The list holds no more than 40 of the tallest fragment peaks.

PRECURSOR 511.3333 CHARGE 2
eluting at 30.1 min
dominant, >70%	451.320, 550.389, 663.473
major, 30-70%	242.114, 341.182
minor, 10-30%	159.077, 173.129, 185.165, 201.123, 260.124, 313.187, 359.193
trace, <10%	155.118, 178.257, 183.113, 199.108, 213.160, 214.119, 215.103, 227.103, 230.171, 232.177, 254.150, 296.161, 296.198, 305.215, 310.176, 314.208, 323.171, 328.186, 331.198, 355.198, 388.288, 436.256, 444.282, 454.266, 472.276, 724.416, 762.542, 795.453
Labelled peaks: 451.320 y1, 550.389 y2, 663.473 y3, 762.542 y4, 159.077 b2, 260.124 b3, 359.193 b4, 472.276 b5, 242.114 b3-H2O, 341.182 b4-H2O, 454.266 b5-H2O, 331.198 a4, 444.282 a5, 173.129 internal-TV-CO, 183.113 internal-TV-H2O, 185.165 internal-VL-CO, 201.123 internal-TV, 213.160 internal-VL, 296.198 internal-TVL-H2O, 314.208 internal-TVL, 305.215 tag ion
Peptide: SATVLVK[+304.2071] (0.98)
Mods: a TMTpro tag on K7
Monoisotopic mass: 1020.6504 Da
Precursor mass error: +1.6 ppm
Intensity explained: 85%
Residues the ladder does not order: S1-A2

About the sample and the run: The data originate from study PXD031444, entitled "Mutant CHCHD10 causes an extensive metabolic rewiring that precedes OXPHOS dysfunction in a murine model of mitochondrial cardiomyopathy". The sample was obtained from Mus musculus. The sample: material: heart. Protein digestion was performed with trypsin. The measurements used Orbitrap Fusion Lumos as the mass spectrometer and HCD for fragmentation.